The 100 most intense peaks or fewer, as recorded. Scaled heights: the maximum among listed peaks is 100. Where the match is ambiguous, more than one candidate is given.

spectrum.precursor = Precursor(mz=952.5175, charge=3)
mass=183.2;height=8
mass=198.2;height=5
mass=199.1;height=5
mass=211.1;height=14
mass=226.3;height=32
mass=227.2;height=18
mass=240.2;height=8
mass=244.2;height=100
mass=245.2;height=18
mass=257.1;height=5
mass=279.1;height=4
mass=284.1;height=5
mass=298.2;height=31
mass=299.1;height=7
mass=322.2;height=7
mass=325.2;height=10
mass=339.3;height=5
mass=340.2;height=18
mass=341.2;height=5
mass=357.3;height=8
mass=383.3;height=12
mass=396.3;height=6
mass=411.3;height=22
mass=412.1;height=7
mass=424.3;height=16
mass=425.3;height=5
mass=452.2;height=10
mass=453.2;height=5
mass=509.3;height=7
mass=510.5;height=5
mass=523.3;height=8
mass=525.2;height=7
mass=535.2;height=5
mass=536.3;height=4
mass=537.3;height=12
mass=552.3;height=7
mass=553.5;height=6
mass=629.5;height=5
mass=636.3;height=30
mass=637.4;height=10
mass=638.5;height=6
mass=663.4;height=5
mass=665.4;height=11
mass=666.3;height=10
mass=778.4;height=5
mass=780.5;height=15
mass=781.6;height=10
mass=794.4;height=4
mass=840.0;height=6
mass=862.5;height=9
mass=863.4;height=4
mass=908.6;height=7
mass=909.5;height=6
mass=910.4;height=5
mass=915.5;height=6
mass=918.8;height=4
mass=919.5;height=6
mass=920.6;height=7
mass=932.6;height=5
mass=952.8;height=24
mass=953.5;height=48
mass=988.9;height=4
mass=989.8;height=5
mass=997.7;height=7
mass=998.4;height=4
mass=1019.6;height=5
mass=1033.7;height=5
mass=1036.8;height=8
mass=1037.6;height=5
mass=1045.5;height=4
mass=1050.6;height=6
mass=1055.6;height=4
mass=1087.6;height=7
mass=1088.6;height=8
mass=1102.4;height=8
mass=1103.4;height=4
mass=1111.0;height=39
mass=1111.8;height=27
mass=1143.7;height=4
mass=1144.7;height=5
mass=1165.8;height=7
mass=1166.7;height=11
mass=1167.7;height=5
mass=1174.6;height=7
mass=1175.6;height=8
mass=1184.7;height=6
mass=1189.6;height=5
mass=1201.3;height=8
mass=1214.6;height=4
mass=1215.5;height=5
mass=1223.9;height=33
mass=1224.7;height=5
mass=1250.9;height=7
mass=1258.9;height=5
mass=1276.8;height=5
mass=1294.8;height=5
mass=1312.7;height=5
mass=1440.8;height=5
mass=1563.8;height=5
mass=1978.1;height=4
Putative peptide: LPEAPQPEGPATSSSLQEQKPLNVIPK (90%)
Molecular formula: C126H207N33O42; Monoisotopic mass: 2854.5076 Da; Precursor error: +8.1 ppm; Intensity explained: 43%; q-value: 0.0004; Protein match: Integrin beta-1-binding protein 2 (ITGB1BP2, Q9UKP3); Taxon: Homo sapiens; Precursor neutral mass: 2854.531 Da; Stretches of unproven order: L1-P2, P7-E8, T12-E18, P21-L22, N23-V24, P26-K27
Annotated peaks:
183.2: a2
211.1: b2
226.3: y2-H2O
244.2: y2
322.2: b3-H2O
339.3: y3-H2O
340.2: b3
357.3: y3
383.3: a4
411.3: b4
412.1: b4 isotope
552.3: y5-H2O
636.3: b6
637.4: b6 isotope
665.4: y19+++ or y6-H2O
780.5: y7
862.5: b8
863.4: b8 isotope
908.6: y8
919.5: b9
920.6: y17++
997.7: y19++
998.4: b10-H2O
1019.6: y9-NH3
1036.8: y9
1037.6: y9 isotope
1087.6: b11
1111.0: y21++
1143.7: b22++
1174.6: y22++
1258.9: y24++
1276.8: y11-NH3

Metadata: Sample from Homo sapiens. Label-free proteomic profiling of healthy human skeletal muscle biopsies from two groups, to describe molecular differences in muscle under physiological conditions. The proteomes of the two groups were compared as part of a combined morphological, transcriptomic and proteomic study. Sample details: material: skeletal muscle biopsy; clinical group: healthy (no neuromuscular disorder); extract: whole tissue protein lysate, tryptic digest. For digestion, trypsin was used. Fragmentation by HCD; spectra measured on Orbitrap Fusion Lumos. Fragment m/z values are accurate only to about 0.5.